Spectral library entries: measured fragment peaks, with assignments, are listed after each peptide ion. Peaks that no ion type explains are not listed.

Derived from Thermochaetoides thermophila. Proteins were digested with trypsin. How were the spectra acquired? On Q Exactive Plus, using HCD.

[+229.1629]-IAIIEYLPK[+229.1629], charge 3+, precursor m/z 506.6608
> 102.055 2 <imm E>
> 136.075 36 <imm Y>
> 230.170 7 <tag ion>
> 237.167 19 <y2^2>
> 243.133 2 <int(IE)>
> 315.258 1 <a1>
> 343.253 3 <b1>
> 376.275 16 <y1>
> 414.290 9 <b2>
> 473.327 100 <y2>
> 499.380 2 <a3>
> 527.374 28 <b3>
> 586.411 3 <y3>
> 612.463 1 <a4>
> 640.458 23 <b4>
> 741.506 4 <a5>
> 749.476 2 <y4>
> 769.501 72 <b5>
> 904.570 5 <a6>
> 932.564 20 <b6>
> 1045.651 1 <b7>
Reliability: confident, 99%

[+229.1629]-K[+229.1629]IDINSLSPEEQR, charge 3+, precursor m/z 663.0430
> 175.119 16 <y1>
> 230.170 34 <tag ion>
> 303.177 34 <y2>
> 408.272 100 <b3^2>
> 521.836 28 <b5^2>
> 565.352 35 <b6^2>
> 621.895 25 <b7^2>
> 657.041 20 <prec-H2O^3>
> 657.371 53 <prec-NH3^3>
> 658.315 29 <y5>
> 665.410 43 <b8^2>
> 745.346 32 <y6>
> 778.458 15 <b10^2>
> 842.979 17 <b11^2>
> 858.429 11 <y7>
> 945.462 15 <y8>
> 1059.503 15 <y9>
> 1172.588 27 <y10>
Reliability: confident, 99%

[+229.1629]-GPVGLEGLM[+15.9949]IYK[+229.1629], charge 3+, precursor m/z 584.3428
> 102.055 4 <imm E>
> 136.075 7 <imm Y>
> 230.170 14 <tag ion>
> 233.131 12 <int(LM[+15.9949]-CO)>
> 261.126 5 <int(LM[+15.9949])>
> 318.147 5 <int(GLM[+15.9949])>
> 376.275 40 <y1>
> 483.312 9 <b3>
> 539.338 100 <y2>
> 563.010 16 <prec-CH4SO^3>
> 652.422 60 <y3>
> 735.459 26 <y4-CH4SO>
> 754.465 6 <a6>
> 782.460 27 <b6>
> 799.457 18 <y4>
> 839.481 100 <b7>
> 905.562 4 <y6-CH4SO>
> 924.571 8 <a8>
> 952.565 27 <b8>
> 1035.605 4 <b9-CH4SO>
> 1099.600 10 <b9>
Reliability: confident, 99%

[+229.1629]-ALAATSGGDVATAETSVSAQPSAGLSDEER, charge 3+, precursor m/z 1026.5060
> 173.091 5 <int(AT)>
> 175.118 4 <y1>
> 230.169 5 <tag ion>
> 302.133 8 <int(TAE)>
> 304.161 6 <y2>
> 317.108 6 <int(SGGD)>
> 433.202 7 <y3>
> 485.326 6 <b3>
> 556.362 9 <b4>
> 635.260 6 <y5>
> 657.412 18 <b5>
> 744.446 8 <b6>
> 805.366 9 <y7>
> 876.404 5 <y8>
> 963.433 8 <y9>
> 973.512 54 <b9>
> 1042.476 5 <y10-H2O>
> 1060.487 100 <y10>
> 1072.582 29 <b10>
> 1143.616 27 <b11>
> 1171.521 11 <y11-NH3>
> 1188.541 14 <y11>
> 1244.663 9 <b12>
> 1259.582 20 <y12>
> 1315.698 5 <b13>
> 1346.614 35 <y13>
> 1444.739 5 <b14>
> 1532.709 8 <y15>
Reliability: confident, 99%